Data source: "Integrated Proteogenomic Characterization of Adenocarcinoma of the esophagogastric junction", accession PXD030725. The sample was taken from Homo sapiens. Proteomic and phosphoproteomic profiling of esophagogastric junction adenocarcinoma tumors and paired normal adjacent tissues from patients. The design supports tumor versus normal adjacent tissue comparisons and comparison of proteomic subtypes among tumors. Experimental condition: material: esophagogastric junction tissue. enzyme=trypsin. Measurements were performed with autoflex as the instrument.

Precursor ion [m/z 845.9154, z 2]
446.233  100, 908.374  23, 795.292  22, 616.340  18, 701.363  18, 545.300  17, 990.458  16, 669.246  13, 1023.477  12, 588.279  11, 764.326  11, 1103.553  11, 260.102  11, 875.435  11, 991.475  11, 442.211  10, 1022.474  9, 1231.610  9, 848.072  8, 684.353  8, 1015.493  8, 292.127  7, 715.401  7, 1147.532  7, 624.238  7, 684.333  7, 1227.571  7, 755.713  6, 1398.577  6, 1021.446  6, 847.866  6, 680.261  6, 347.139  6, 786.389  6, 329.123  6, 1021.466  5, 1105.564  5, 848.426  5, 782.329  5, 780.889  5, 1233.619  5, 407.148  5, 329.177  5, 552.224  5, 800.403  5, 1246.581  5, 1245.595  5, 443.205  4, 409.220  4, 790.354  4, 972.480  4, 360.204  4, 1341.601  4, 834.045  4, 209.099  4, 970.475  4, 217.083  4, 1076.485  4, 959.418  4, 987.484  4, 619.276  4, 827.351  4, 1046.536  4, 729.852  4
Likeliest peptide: MQSLQLDC[Carbamidomethyl]VAVPSSR (confidence 99%)
PTMs: carbamidomethylation on C8
Molecular formula: C69H119N21O24S2
Precursor mass error: -0.9 ppm
Matched intensity: 47%
Cleavages seen: 10 of 14
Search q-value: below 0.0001
Protein: Receptor-interacting serine/threonine-protein kinase 1 (RIPK1, Q13546)
Protein positions: 318-332
Organism: Homo sapiens
Observed mass: 1689.816 Da
Residues whose order the peaks leave open: M1-Q2, P12-R15
Matched peaks:
y4	446.233
y5	545.300
y6	616.340
y7	715.401
y8	875.435
y9	990.458
y10	1103.553
y11	1231.610
b2	260.102
b3	347.139
b5	588.279
b6	701.363
b11	1245.595
b3-H2O	329.123
b4-H2O	442.211
b6-NH3	684.333
b11-H2O	1227.571
Looks chimeric with: YQDDFLLDESEC[Carbamidomethyl]R, 2+, precursor 845.36. Ions: b2 292.127, b5 669.246, y5 680.261, b6 782.329, y6 795.292, y7 908.374, y8 1021.466, y11 1398.577